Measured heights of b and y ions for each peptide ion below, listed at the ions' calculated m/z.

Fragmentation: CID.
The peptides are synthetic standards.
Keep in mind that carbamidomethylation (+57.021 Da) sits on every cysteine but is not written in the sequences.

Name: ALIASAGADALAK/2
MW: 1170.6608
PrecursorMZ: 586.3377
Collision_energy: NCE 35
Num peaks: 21
185.128 6 b2
218.150 6 y2
298.213 19 b3
331.234 4 y3
369.250 18 b4
402.271 7 y4
456.282 15 b5
494.277 42 y11²⁺
517.298 13 y5
527.319 44 b6
550.819 2 y12²⁺
645.357 100 y7
655.377 8 b8
716.394 32 y8
770.404 7 b9
803.426 58 y9
841.441 4 b10
874.463 56 y10
954.525 13 b11
987.547 17 y11
1025.563 12 b12

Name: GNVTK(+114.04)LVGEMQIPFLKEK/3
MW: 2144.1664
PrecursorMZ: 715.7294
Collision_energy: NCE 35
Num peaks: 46
259.171 2 y4²⁺
271.140 5 b3
276.155 3 y2
307.666 1 b5²⁺
332.705 1 y5²⁺
364.208 1 b6²⁺
372.188 9 b4
381.231 13 y6²⁺
404.250 4 y3
413.743 4 b7²⁺
437.773 3 y7²⁺
442.253 2 b8²⁺
501.803 2 y8²⁺
506.775 4 b9²⁺
517.334 6 y4
567.323 21 y9²⁺
572.295 5 b10²⁺
614.326 13 b5
631.844 8 y10²⁺
636.324 11 b11²⁺
660.355 56 y11²⁺
664.403 9 y5
692.866 12 b12²⁺
709.889 1 y12²⁺
727.410 9 b6
741.393 2 b13²⁺
761.456 100 y6
766.431 52 y13²⁺
814.927 3 b14²⁺
826.478 24 b7
871.469 4 b15²⁺
874.540 20 y7
883.500 5 b8
887.500 40 y14²⁺
935.516 2 b16²⁺
938.024 60 y15²⁺
987.558 16 y16²⁺
1000.038 9 b17²⁺
1002.598 9 y8
1012.542 9 b9
1044.580 2 y17²⁺
1133.639 4 y9
1143.583 3 b10
1271.641 5 b11
1319.703 3 y11
1384.725 4 b12

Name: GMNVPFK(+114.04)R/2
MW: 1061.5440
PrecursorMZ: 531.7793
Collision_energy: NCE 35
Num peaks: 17
175.119 4 y1
189.069 3 b2
303.112 19 b3
331.193 6 y4²⁺
380.727 2 y5²⁺
402.181 31 b4
417.257 4 y2
437.748 10 y6²⁺
444.723 1 b7²⁺
499.233 7 b5
503.269 13 y7²⁺
564.325 2 y3
646.302 2 b6
661.378 100 y4
760.446 8 y5
874.489 3 y6
888.440 4 b7

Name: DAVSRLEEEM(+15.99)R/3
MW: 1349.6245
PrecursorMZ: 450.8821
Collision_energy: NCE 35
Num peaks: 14
175.119 1 y1
187.071 21 b2
286.140 11 b3
290.623 1 y4²⁺
322.154 2 y2
355.145 1 y5²⁺
373.172 1 b4
386.203 5 b7²⁺
489.737 5 y7²⁺
515.246 1 b9²⁺
533.253 73 y8²⁺
580.240 8 y4
582.788 100 y9²⁺
709.282 2 y5

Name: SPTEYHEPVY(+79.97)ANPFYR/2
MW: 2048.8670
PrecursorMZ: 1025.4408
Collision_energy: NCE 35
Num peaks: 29
338.182 1 y2
485.251 2 y3
578.246 2 b5
582.303 16 y4
603.771 1 y9²⁺
642.253 3 b10²⁺
696.346 6 y5
715.305 8 b6
736.822 6 y11²⁺
767.383 8 y6
818.353 13 y12²⁺
844.347 39 b7
882.875 11 y13²⁺
933.398 63 y14²⁺
938.385 1 b15²⁺
941.400 3 b8
981.925 5 y15²⁺
1010.413 9 y7
1040.468 2 b9
1109.482 5 y8
1206.534 100 y9
1283.498 3 b10
1335.577 8 y10
1354.535 3 b11
1468.578 9 b12
1472.636 11 y11
1635.699 4 y12
1712.699 1 b14
1875.763 3 b15

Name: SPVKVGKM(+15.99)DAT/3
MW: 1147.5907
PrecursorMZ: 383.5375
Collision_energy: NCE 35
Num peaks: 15
120.066 6 y1
185.092 9 b2
284.160 5 b3
306.130 5 y3
348.724 23 b7²⁺
369.179 8 y7²⁺
412.255 2 b4
433.226 8 y8²⁺
479.755 8 b9²⁺
482.760 100 y9²⁺
511.324 3 b5
515.273 32 b10²⁺
531.287 61 y10²⁺
638.281 3 y6
737.350 5 y7

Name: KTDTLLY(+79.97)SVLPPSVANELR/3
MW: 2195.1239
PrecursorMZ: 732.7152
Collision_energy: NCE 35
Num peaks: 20
288.203 2 y2
443.243 3 y8²⁺
491.769 100 y9²⁺
531.289 1 y4
548.311 6 y10²⁺
551.265 4 b9²⁺
602.326 2 y5
607.807 13 b10²⁺
656.333 4 b11²⁺
701.394 1 y6
788.426 2 y7
797.910 1 b14²⁺
833.429 1 b15²⁺
885.479 6 y8
982.532 25 y9
983.998 8 y17²⁺
1002.454 1 b8
1095.616 2 y10
1101.523 7 b9
1214.607 30 b10

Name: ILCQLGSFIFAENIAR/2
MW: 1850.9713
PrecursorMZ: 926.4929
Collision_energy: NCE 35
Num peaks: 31
359.240 3 y3
387.206 5 b3
473.283 20 y4
515.265 9 b4
584.311 6 y10²⁺
602.326 25 y5
612.822 3 y11²⁺
628.349 23 b5
669.364 2 y12²⁺
673.363 44 y6
685.370 8 b6
733.394 3 y13²⁺
772.402 10 b7
813.409 36 y14²⁺
820.431 86 y7
869.951 7 y15²⁺
919.471 1 b8
933.515 47 y8
1032.555 31 b9
1080.584 34 y9
1167.616 29 y10
1179.623 15 b10
1224.637 100 y11
1250.660 10 b11
1337.721 20 y12
1379.703 13 b12
1465.780 11 y13
1493.746 4 b13
1606.830 8 b14
1625.810 2 y14
1677.867 8 b15

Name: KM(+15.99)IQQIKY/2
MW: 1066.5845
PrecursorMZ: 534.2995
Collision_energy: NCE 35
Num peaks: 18
182.081 6 y1
259.144 6 b4²⁺
276.138 5 b2
310.176 31 y2
323.173 4 b5²⁺
379.715 1 b6²⁺
389.222 8 b3
423.260 5 y3
443.763 6 b7²⁺
470.252 17 y7²⁺
517.280 19 b4
551.319 4 y4
645.339 17 b5
679.377 5 y5
758.423 100 b6
792.461 10 y6
886.518 9 b7
939.497 25 y7

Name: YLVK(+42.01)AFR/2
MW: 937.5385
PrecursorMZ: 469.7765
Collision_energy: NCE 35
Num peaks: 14
175.119 3 y1
277.155 48 b2
282.169 1 y4²⁺
322.187 13 y2
331.703 48 y5²⁺
376.223 11 b3
388.245 7 y6²⁺
393.224 24 y3
546.329 10 b4
563.330 44 y4
617.366 9 b5
662.398 100 y5
764.434 5 b6
775.482 3 y6

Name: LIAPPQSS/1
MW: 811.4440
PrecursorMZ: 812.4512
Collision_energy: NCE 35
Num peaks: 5
418.193 5 y4
515.246 100 y5
586.283 27 y6
620.377 5 b6
707.409 11 b7

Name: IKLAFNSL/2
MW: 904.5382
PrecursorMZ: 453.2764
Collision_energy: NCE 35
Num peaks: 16
132.102 9 y1
219.134 30 y2
242.186 55 b2
333.177 33 y3
344.213 1 b6²⁺
355.270 12 b3
387.729 44 b7²⁺
396.734 7 y7²⁺
426.307 82 b4
480.245 63 y4
551.282 16 y5
573.376 55 b5
664.366 100 y6
687.419 33 b6
774.451 51 b7
792.461 20 y7